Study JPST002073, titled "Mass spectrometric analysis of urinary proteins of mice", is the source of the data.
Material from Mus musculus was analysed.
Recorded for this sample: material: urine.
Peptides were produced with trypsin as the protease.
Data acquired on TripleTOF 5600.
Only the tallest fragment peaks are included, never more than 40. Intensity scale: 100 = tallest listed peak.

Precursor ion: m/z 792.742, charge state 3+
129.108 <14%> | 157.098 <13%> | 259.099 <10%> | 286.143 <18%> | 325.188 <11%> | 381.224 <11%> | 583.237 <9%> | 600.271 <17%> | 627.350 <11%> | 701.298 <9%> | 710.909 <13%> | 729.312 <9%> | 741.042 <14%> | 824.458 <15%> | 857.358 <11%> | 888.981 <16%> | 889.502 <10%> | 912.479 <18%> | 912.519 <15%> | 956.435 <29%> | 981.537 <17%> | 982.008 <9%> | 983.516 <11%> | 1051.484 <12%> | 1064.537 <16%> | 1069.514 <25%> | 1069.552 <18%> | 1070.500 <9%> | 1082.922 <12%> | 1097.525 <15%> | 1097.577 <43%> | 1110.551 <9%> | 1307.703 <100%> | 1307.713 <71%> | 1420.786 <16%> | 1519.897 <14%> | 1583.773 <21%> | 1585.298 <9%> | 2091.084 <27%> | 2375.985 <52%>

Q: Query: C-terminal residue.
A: K = lysine.

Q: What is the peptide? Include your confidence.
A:
  GVEEGQEQVIPINAGDLFVHPK, confident, 99%

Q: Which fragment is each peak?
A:
- 1307.713: y12
- 1097.577: y10
- 956.435: b9
- 2091.084: y19
- 1069.514: b10
- 286.143: b3
- 912.479: y8
- 981.537: y18++
- 600.271: b6
- 888.981: y16++
- 1420.786: y13
- 824.458: y15++
- 157.098: b2
- 710.909: y13++
- 983.516: y9
- 381.224: y3
- 325.188: internal PIN
- 857.358: b8
- 627.350: y5
- 583.237: b6-NH3
- 729.312: b7
- 1110.551: y20++